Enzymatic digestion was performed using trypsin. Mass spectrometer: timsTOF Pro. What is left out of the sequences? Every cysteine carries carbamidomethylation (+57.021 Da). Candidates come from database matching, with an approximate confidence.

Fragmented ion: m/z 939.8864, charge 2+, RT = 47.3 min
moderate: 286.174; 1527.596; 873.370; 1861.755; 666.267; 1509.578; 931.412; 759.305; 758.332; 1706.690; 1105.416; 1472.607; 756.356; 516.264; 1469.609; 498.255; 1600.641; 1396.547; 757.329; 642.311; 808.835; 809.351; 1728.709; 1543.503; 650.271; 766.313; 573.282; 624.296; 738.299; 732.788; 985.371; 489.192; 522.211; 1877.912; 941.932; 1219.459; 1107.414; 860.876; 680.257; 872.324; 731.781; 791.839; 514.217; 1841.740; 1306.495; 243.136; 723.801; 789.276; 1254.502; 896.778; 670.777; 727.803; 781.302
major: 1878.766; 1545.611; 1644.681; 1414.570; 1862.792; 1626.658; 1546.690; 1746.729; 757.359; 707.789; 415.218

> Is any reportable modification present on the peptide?
No reportable modification.

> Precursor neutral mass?
The expression (m/z − 1.00728) × 2 evaluates to 1877.758 Da.

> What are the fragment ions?
243.136 [int LE], 286.174 [b3+], 415.218 [b4+], 498.255 [b5-H2O+], 516.264 [b5+], 573.282 [b6+], 642.311 [b7-H2O+], 650.271 [b12++], 707.789 [b13++], 732.788 [y13++], 756.356 [b8-H2O+], 757.329 [b8-NH3+], 873.370 [b16++], 1105.416 [y9+], 1219.459 [y10+], 1306.495 [y11+], 1396.547 [b13-H2O+], 1414.570 [b13+], 1527.596 [b14-H2O+], 1545.611 [b14+], 1626.658 [b15-H2O+], 1644.681 [b15+], 1706.690 [y15+], 1728.709 [b16-NH3+], 1878.766 [prec+]

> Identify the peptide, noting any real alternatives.
TALETGSNPCHMDMVTD
Estimated probability: 0.99

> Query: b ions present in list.
b3, b4, b5, b6, b12, b13, b14, b15 and b16.